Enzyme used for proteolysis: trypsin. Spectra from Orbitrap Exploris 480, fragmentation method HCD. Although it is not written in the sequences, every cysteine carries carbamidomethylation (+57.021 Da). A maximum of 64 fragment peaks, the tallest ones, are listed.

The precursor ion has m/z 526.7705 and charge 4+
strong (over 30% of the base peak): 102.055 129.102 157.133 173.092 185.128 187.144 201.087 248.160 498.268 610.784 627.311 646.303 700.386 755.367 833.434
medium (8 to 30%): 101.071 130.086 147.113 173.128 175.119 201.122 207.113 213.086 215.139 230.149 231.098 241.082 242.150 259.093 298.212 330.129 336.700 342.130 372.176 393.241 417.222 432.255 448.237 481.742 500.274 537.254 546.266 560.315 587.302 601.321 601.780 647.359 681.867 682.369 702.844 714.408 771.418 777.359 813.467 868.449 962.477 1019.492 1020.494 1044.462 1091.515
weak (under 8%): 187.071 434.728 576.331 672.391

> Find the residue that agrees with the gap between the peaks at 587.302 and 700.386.
Measured gap 113.084 versus residue mass 113.084: a match to leucine or isoleucine (L/I).

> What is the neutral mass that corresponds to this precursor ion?
2103.053 Da, from (m/z − 1.00728) × 4.

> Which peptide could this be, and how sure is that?
- VTKEELLAEEEGEAKAETK, secure, 99%

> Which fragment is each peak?
102.06 [imm(E)]; 129.10 [y1-H2O]; 130.09 [y1-NH3]; 147.11 [y1]; 157.13 [internal LA-CO]; 173.09 [internal AE-CO]; 173.13 [a2]; 185.13 [internal LA]; 187.07 [internal EG]; 201.09 [internal AE]; 201.12 [b2]; 213.09 [internal ET-H2O]; 230.15 [y2-H2O]; 231.10 [internal ET]; 241.08 [internal EE-H2O]; 248.16 [y2]; 259.09 [internal EE]; 298.21 [internal LLA]; 330.13 [internal AEE]; 372.18 [internal EEL]; 417.22 [y8 2+]; 448.24 [y4]; 481.74 [y9 2+]; 498.27 [b9-H2O 2+]; 500.27 [internal KEEL]; 537.25 [y10-H2O 2+]; 546.27 [y10 2+]; 576.33 [y5]; 587.30 [b5]; 601.78 [y11-H2O 2+]; 610.78 [y11 2+]; 627.31 [b11-H2O 2+]; 646.30 [y12 2+]; 672.39 [a6]; 682.37 [b6-H2O]; 700.39 [b6]; 702.84 [y13 2+]; 813.47 [b7]; 833.43 [y8]; 962.48 [y9]; 1091.52 [y10]

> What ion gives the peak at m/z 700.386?
m/z 700.386: b6, the first 6 residues (VTKEEL), charge 1+.